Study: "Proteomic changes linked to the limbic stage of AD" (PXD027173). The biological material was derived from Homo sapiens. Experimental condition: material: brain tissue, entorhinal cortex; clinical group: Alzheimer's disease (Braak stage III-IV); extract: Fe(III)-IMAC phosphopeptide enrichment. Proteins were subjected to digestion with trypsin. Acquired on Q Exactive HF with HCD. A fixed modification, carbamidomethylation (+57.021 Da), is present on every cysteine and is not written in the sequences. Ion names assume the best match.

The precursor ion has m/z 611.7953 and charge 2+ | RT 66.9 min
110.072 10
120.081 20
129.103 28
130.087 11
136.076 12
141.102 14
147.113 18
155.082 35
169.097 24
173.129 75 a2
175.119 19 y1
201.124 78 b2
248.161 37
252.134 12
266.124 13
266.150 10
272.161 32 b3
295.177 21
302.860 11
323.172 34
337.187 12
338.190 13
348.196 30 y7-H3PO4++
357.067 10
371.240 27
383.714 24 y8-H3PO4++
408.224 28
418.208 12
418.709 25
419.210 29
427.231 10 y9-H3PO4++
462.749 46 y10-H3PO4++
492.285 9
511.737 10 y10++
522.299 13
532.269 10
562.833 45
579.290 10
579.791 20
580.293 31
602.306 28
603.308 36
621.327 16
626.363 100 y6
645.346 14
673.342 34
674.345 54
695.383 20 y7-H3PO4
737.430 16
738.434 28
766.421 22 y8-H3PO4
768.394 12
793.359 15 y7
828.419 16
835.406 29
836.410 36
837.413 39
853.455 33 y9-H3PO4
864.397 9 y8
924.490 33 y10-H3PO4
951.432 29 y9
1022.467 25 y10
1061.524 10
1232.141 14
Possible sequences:
1) SLASAS(+79.97)PPLSGR (very strong)
Modifications: phosphorylation on S6
Precursor error: +0.5 ppm
Intensity explained: 38%
Backbone bonds with an ion: 6 of 11
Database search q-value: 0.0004
Organism: Homo sapiens
Measured neutral mass: 1221.576 Da
Order taken from the database: S1-L2, P7-G11